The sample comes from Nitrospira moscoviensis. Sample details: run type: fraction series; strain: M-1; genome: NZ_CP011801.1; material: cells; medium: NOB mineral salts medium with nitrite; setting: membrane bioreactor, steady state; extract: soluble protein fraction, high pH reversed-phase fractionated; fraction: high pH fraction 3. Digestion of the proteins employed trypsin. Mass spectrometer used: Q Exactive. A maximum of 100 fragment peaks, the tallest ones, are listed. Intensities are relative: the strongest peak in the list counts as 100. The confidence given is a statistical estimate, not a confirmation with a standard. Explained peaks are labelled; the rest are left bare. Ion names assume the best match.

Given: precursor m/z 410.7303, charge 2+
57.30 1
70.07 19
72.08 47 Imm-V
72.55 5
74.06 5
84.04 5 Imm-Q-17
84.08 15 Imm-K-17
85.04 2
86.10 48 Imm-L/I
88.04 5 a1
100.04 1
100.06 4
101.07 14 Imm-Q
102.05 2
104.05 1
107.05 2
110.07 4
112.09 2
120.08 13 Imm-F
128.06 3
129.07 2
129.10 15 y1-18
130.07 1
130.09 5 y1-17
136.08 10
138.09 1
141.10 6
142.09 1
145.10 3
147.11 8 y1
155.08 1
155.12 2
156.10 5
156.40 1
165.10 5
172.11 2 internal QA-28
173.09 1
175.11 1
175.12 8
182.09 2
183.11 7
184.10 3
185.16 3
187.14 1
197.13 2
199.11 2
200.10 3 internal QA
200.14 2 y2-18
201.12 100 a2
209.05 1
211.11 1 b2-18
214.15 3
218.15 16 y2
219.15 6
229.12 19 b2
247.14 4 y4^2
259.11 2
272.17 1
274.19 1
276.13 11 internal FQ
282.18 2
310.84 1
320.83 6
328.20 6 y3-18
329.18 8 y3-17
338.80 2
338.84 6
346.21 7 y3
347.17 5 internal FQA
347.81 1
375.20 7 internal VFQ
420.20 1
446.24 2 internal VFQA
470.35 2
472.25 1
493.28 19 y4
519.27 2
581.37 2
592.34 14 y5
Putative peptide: DLVFQAK - 98%
Mods: none
Elemental formula: C38H61N9O11
Monoisotopic mass: 819.4491 Da
Mass error: -3.7 ppm
Share of listed intensity explained: 71%
Protein match: Ribonuclease Y (rny, A0A0K2GHX4)
Protein positions: 77-83
Protein's organism: Nitrospira moscoviensis
Measured neutral mass: 819.446 Da
Stretches of unproven order: D1-L2